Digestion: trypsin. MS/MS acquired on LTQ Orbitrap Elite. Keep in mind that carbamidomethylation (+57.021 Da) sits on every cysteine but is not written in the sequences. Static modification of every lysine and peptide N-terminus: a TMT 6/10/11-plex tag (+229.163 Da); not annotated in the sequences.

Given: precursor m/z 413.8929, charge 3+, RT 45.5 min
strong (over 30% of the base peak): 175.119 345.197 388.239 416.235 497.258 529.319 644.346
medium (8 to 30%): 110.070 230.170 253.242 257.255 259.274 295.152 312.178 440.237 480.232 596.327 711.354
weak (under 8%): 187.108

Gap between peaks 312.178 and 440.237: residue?
Observed 128.059, residue mass 128.059, matched to glutamine (Q).

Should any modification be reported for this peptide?
No, none.

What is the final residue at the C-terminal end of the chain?
R = arginine.

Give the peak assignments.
[(416.235, "b2"), (644.346, "b4"), (497.258, "y4"), (345.197, "b1"), (388.239, "a2"), (175.119, "y1"), (529.319, "b3"), (711.354, "y6"), (596.327, "y5"), (295.152, "y2-NH3"), (312.178, "y2"), (480.232, "y4-NH3"), (230.170, "tag ion"), (440.237, "y3"), (110.070, "imm. H")]

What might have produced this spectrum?
#1 DAIDVGQHR - 99%

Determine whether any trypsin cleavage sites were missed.
Zero missed sites.